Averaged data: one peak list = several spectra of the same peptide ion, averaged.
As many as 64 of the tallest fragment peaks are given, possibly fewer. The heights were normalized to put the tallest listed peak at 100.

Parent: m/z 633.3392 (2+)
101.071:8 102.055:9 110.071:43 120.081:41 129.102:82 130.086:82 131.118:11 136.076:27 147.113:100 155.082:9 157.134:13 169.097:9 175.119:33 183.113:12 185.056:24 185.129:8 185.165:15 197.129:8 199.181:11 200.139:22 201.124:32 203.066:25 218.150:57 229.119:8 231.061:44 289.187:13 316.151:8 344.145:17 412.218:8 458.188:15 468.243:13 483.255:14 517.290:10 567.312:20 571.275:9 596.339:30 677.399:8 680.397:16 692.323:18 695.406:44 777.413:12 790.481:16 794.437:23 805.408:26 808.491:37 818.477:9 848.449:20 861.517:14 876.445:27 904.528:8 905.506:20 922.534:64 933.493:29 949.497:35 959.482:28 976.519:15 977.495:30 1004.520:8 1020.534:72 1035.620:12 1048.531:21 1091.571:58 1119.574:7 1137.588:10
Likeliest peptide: DDLNLVLATAAK with a sodium ion in place of a proton (+21.982 Da); the site is not settled [almost certain, 99%]
Fragment assignments: y1 (169.097), y4 (412.218), y5 (483.255), y6 (596.339), y7 (695.406), y8 (808.491), y9 (922.534), y10 (1035.620), b2 (231.061), b3 (344.145), b4 (458.188), b5 (571.275), y7-H2O (677.399), y8-H2O (790.481), y9-H2O (904.528), y9-NH3 (905.506), y11-NH3²⁺ (567.312), a2 (203.066), a3 (316.151)

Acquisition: The material is from Escherichia coli. Fragment ions were generated by HCD.